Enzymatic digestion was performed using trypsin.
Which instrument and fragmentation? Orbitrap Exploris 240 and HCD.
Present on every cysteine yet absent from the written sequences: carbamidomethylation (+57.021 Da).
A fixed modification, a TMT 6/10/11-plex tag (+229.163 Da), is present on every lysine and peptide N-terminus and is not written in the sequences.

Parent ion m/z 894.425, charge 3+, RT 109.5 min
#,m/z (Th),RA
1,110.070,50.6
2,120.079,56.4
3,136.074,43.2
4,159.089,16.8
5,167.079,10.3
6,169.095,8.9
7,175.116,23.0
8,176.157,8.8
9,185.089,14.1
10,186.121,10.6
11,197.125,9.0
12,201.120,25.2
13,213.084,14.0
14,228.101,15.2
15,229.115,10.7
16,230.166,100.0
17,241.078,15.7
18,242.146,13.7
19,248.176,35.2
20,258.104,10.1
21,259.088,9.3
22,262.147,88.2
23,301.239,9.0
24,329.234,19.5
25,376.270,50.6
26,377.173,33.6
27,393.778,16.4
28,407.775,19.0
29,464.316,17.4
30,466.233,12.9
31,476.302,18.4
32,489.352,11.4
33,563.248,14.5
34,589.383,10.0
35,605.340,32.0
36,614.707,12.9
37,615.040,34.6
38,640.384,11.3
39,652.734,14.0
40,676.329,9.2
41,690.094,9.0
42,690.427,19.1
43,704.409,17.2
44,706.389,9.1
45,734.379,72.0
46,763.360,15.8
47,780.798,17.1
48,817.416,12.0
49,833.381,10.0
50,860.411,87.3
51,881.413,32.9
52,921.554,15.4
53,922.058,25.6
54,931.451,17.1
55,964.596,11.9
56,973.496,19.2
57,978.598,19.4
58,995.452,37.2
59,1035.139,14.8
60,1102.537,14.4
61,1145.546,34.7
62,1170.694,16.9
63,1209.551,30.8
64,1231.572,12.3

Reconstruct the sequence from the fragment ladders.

The precursor's neutral mass is 2680.253 Da, given m/z 894.425 and charge 3+.

y series, C-terminal residue first, counted from water plus a proton (19.018):
y1 175.116: +156.098 = R
y2 262.147: +87.031 = S
y3 377.173: +115.026 = a mass that would fit D
y4 563.248: +186.075 = W
y5 676.329: +113.081 = L/I
y6 763.360: +87.031 = S
y7 860.411: +97.051 = P
y8 973.496: +113.085 = L/I
y9 1102.537: +129.041 = E
y10 1231.572: +129.035 = E
From the last y ion to the whole peptide (MH+): 1449.69 = an unresolved gap

b ladder, read from the N-terminal end, beginning with a proton (1.007):
b1 329.234: +328.227 = V with the terminal +229.16
b2 476.302: +147.068 = F
b3 605.340: +129.038 = E
b4 734.379: +129.039 = E
b5 881.413: +147.034 = M(+15.99)
b6 995.452: +114.039 = N
b8 1209.551: +214.099 = tentatively D + V, order unknown

Given the precursor mass, the b ion at 1209.551 and the y ion at 1231.572 break bonds that are 241.14 apart: tentatively L/I + Q, order unknown

These steps get as far as VFEEM(ox)N<214.099><241.14>EELPSLW<115.026>SR, leaving the gaps open. Each L may be isoleucine.

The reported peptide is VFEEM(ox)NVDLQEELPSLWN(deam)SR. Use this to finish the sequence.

214.099 = VD (calculated 214.095)
241.14 = LQ (calculated 241.143)
115.026 = N(deam) (calculated 115.027)
Peptide mass: 2680.289 Da (calculated).

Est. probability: 99%
Peaks accounted for: 175.116 is y1+, 262.147 is y2+, 377.173 is y3+, 563.248 is y4+, 676.329 is y5+, 763.360 is y6+, 860.411 is y7+, 973.496 is y8+, 1102.537 is y9+, 1231.572 is y10+, 329.234 is b1+, 476.302 is b2+, 605.340 is b3+, 734.379 is b4+, 881.413 is b5+, 995.452 is b6+, 1209.551 is b8+, 817.416 is b5-CH4SO+, 931.451 is b6-CH4SO+, 1145.546 is b8-CH4SO+, 301.239 is a1+, 706.389 is a4+, 167.079 is int PS-H2O, 185.089 is int PS, 201.120 is int SL, 229.115 is int DL, 241.078 is int EE-H2O, 242.146 is int LQ, 258.104 is int QE, 259.088 is int EE, 120.079 is immonium F, 159.089 is immonium W, 230.166 is cleaved tag